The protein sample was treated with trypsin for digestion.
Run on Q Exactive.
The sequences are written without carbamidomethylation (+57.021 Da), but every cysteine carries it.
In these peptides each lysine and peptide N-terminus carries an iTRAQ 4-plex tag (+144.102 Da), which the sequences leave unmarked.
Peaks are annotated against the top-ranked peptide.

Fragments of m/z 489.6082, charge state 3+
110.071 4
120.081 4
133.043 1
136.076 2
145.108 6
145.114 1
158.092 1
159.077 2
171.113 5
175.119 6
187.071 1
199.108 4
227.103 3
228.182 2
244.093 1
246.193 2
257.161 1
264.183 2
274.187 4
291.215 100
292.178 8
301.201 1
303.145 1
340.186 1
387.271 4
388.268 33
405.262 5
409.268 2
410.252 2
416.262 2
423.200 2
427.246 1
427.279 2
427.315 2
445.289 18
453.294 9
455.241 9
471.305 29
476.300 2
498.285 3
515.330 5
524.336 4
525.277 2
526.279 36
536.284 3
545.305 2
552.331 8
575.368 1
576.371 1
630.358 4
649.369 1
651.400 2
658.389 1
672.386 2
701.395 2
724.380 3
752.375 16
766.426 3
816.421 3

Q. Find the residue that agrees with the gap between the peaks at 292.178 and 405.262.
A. The match is leucine or isoleucine (L/I): gap 113.084, residue mass 113.084.

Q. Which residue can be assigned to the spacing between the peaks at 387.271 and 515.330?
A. The gap equals 128.059 and corresponds to glutamine (Q), which has a residue mass of 128.059.

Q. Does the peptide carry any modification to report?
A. No, there is none to report.

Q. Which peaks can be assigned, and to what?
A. 175.119 [y1], 274.187 [y2], 387.271 [y3], 515.330 [y4], 630.358 [y5], 701.395 [y6], 816.421 [y7], 292.178 [b1], 405.262 [b2], 552.331 [b3], 651.400 [b4], 766.426 [b5], 158.092 [y1-17], 257.161 [y2-17], 264.183 [a1], 524.336 [a3], 120.081 [immonium F], 145.108 [tag ion]

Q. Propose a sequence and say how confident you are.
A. FLFVDADQIVR (99%)

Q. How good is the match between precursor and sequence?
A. Since the calculated m/z is 489.6090, the error works out to -1.6 ppm.